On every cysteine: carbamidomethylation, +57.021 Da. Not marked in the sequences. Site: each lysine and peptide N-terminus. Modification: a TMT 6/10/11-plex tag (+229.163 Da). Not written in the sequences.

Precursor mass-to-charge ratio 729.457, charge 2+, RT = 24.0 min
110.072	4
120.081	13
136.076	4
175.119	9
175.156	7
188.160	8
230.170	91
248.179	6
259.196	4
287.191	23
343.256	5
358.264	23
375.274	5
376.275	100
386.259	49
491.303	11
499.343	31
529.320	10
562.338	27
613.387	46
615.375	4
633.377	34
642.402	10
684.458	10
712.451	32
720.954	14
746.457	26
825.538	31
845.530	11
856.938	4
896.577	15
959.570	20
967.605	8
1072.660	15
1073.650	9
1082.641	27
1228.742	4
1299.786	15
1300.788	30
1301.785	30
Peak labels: {"230.170": "intact tag", "259.196": "a1", "287.191": "b1", "358.264": "a2", "376.275": "y1", "386.259": "b2", "491.303": "y2", "499.343": "b3", "562.338": "y3", "613.387": "b4", "633.377": "y4", "684.458": "a5", "712.451": "b5", "746.457": "y5", "825.538": "b6", "845.530": "y6", "896.577": "b7", "959.570": "y7", "967.605": "b8", "1072.660": "y8", "1082.641": "b9"}
Proposed peptide: GVINVLAADK - 0.99
Modifications: only the fixed ones; Calculated mass: 1456.9019 Da; Share of listed intensity explained: 77%; Bonds covered: 9 of 9; Neutral mass: 1456.899 Da

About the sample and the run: Species: Qipengyuania flava. Recorded for this sample: strain: 21-3; genome: CP032228; material: cells; genotype: wild type; medium: 2216E marine broth in artificial seawater. The proteins had been digested by trypsin. Fragmentation: HCD; instrument: Q Exactive Plus.